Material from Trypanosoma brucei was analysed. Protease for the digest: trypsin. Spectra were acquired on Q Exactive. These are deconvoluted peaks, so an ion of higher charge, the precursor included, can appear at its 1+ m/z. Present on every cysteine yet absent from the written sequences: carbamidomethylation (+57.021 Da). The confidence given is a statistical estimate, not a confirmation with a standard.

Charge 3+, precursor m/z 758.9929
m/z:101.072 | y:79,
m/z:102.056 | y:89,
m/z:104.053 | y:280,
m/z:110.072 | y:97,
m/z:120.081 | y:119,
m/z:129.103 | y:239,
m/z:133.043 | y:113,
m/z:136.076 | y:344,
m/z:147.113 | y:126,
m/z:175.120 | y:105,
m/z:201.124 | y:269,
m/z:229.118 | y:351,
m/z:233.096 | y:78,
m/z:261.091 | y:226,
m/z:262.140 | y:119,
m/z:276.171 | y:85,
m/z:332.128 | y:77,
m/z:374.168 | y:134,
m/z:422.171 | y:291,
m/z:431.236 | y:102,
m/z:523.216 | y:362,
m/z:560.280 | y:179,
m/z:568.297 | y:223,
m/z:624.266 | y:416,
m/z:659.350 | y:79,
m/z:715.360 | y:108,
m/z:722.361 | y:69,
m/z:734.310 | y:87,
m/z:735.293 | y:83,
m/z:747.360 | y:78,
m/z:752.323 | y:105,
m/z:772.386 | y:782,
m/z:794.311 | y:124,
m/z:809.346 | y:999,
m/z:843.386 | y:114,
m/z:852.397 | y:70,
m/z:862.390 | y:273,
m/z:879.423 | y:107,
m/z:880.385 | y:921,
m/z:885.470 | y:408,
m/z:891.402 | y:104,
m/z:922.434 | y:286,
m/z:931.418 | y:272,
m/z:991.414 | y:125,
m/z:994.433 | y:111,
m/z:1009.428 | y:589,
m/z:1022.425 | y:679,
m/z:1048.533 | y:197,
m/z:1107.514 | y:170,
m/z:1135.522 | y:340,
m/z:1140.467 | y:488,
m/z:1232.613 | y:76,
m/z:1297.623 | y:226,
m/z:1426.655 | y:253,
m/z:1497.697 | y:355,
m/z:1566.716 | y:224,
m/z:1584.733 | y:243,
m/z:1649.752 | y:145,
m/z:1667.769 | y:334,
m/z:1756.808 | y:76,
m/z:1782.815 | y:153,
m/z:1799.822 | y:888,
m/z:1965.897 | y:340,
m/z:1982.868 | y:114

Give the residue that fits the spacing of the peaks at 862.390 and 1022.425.
The observed gap, 160.035, agrees with the residue mass of cysteine (C) with carbamidomethylation, 160.031.

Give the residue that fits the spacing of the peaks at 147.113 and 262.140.
For a gap of 115.027, the match is aspartate (D), with residue mass 115.027.

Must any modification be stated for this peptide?
None to report.

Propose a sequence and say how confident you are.
VEFKQDDCIMEAGQTTCDK [firm]

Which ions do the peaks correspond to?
[(809.35, "y7"), (880.39, "y8"), (1022.43, "b8"), (1009.43, "y9"), (1140.47, "y10"), (624.27, "y5"), (523.22, "y4"), (229.12, "b2"), (422.17, "y3"), (104.05, "Imm-M"), (862.39, "b7"), (201.12, "a2"), (129.10, "y1-H2O"), (261.09, "internal-ME"), (147.11, "y1"), (991.41, "y9-H2O"), (120.08, "Imm-F"), (262.14, "y2"), (133.04, "Imm-C(cam)"), (994.43, "a8"), (752.32, "y6"), (102.06, "Imm-E"), (734.31, "y6-H2O"), (276.17, "internal-FK"), (735.29, "y6-NH3"), (101.07, "Imm-Q"), (233.10, "internal-ME-CO"), (332.13, "internal-MEA")]

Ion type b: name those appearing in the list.
b2, b7 and b8.

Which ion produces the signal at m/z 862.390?
At m/z 862.390: b7, corresponding to the first 7 residues (VEFKQDD), charge 1+.

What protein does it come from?
Protein kinase A regulatory subunit (Tb11.02.2210, Q385V6), residues 262 to 280.